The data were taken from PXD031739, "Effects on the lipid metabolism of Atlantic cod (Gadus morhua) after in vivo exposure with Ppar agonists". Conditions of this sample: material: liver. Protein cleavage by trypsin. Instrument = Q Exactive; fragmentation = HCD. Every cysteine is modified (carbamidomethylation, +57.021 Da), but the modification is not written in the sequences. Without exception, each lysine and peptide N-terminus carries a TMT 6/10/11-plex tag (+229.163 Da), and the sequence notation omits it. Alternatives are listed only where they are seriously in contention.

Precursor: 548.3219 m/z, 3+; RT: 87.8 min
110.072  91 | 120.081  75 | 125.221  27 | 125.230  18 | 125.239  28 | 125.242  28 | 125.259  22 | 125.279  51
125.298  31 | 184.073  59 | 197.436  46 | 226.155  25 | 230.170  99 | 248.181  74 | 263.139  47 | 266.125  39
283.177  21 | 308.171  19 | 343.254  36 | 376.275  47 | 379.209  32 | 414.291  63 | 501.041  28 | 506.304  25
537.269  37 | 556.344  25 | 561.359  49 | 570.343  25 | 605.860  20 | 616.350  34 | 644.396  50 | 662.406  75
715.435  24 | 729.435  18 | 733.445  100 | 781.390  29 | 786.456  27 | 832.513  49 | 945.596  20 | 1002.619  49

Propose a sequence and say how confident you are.
LAFTAVLGHALGPF (firm)

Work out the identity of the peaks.
y2 +PF	263.139
b1 +L	343.254
b2 +A	414.291
b3 +F	561.359
b4 +T	662.406
b5 +A	733.445
b6 +V	832.513
b7 +L	945.596
b8 +G	1002.619
b9^2 +H	570.343
b10^2 +A	605.860
b4-H2O	644.396
b5-H2O	715.435
internal GHA	266.125
internal LGH	308.171
internal LGHA	379.209
imm. H	110.072
imm. F	120.081
whole tag	230.170

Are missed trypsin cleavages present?
Count: 0.

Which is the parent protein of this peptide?
C1q domain-containing protein (A0A8C4ZTP5), residues 73 to 86.

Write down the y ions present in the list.
y2.

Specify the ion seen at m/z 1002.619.
mz=1002.619; ion=b8; description=the first 8 residues (LAFTAVLG), charge 1+